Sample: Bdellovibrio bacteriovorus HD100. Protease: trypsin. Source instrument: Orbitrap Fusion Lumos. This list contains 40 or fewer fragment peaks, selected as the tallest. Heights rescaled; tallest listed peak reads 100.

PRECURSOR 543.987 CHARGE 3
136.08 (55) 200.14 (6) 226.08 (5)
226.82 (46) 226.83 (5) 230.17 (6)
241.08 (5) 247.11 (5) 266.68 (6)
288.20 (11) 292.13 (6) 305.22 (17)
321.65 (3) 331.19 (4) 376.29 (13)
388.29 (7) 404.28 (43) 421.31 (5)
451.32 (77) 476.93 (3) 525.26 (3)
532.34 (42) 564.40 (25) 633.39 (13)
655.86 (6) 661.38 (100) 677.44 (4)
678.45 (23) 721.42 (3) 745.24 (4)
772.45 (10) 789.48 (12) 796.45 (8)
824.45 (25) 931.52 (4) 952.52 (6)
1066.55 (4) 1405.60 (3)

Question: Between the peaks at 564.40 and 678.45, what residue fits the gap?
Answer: gap=114.05; residue=asparagine (N); residue mass=114.04

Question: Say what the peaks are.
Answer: y1 = 451.32 | y2 = 564.40 | y3 = 678.45 | b1 = 404.28 | b2 = 532.34 | b3 = 661.38 | b4 = 824.45 | b6 = 1066.55 | y4-NH3 = 789.48 | a1 = 376.29 | a3 = 633.39 | a4 = 796.45 | YQ internal = 292.13 | immonium Y = 136.08 | whole tag = 305.22

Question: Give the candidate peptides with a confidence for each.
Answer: [+304.2071]-VQEYQNLK[+304.2071], firm, 99%

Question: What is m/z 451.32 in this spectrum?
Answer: The ion observed at m/z 451.32 is y1. It represents the last residue (K), charge 1+.

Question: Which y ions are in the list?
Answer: y1, y2 and y3.

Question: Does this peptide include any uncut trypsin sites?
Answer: None were missed.

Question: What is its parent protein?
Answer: DUF333 domain-containing protein (Bd3473, Q6MHR7), residues 34 to 41.